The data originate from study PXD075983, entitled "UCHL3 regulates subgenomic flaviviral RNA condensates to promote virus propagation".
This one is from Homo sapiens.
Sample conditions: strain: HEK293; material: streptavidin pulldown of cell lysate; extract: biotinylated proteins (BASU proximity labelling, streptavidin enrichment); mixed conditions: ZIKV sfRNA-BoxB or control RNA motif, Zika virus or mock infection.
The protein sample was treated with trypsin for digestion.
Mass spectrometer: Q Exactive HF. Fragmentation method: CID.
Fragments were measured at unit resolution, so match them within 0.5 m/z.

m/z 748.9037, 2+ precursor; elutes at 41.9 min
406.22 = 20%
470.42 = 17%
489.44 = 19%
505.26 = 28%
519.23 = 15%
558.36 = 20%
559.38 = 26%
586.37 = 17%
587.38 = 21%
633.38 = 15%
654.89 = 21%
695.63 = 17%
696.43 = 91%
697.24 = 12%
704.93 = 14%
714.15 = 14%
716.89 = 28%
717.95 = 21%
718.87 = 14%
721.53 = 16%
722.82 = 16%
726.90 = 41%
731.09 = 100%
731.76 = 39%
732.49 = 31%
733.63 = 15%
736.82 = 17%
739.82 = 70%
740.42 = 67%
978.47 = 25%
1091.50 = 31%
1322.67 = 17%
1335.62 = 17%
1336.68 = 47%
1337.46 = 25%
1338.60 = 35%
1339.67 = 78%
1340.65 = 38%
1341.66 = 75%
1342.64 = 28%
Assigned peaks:
489.44: y4+
978.47: y9+
1091.50: y10+
406.22: b1+
519.23: b2+
633.38: b3+
1322.67: b10+
558.36: y5-H2O+
739.82: parent-H2O++
Hits:
* (+304.21)-TINSSNSVTNR - near certain, 99%
PTMs: a TMTpro tag on the N-terminus | Chemical formula: C54[13C]7H106N18[15N]2O23 | Theoretical neutral mass: 1495.7915 Da | Precursor error: +0.9 ppm | From protein: Centrosomal protein of 192 kDa (CEP192, Q8TEP8) | Precursor neutral mass: 1495.793 Da